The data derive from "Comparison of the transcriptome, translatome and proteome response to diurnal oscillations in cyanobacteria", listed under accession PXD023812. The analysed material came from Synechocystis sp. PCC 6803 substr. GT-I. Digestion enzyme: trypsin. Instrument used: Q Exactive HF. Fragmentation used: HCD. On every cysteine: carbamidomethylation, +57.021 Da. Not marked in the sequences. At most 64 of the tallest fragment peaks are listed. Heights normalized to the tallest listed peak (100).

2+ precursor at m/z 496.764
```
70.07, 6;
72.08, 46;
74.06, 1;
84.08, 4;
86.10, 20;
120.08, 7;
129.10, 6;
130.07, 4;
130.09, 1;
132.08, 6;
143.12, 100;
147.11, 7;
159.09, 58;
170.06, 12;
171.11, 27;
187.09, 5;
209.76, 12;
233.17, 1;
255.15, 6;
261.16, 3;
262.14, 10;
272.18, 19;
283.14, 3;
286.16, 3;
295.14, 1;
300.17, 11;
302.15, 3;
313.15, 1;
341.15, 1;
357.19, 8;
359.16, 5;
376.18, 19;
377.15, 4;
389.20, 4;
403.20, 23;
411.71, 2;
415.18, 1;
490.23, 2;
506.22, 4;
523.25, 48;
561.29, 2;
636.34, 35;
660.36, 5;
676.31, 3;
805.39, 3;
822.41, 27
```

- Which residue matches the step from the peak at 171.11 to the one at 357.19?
  The gap equals 186.08 and corresponds to tryptophan (W), which has a residue mass of 186.08.

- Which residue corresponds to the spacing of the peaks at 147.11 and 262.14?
  Taking the difference yields 115.03, in agreement with aspartate (D), residue mass 115.03.

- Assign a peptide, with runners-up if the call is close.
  {"AVWLFNDK": 0.99}

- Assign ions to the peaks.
  72.08 Imm-V, 84.08 Imm-K-NH3, 86.10 Imm-L/I, 120.08 Imm-F, 129.10 y1-H2O, 130.09 y1-NH3, 143.12 a2, 147.11 y1, 159.09 Imm-W, 171.11 b2, 233.17 internal LF-CO, 261.16 internal LF, 262.14 y2, 272.18 internal WL-CO, 286.16 internal VW, 300.17 internal WL, 357.19 b3, 359.16 y3-NH3, 376.18 y3, 377.15 internal FND, 403.20 y6-NH3(2+), 411.71 y6(2+), 490.23 internal LFND, 506.22 y4-NH3, 523.25 y4, 636.34 y5, 805.39 y6-NH3, 822.41 y6

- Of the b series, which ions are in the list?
  b2 and b3.

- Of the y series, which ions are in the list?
  y1, y2, y3, y4, y5 and y6.

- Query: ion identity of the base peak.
  At m/z 143.12 the ion is a2, which denotes the first 2 residues (AV), charge 1+, minus CO.

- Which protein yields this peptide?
  Slr1590 protein (slr1590, P72968), residues 62 to 69.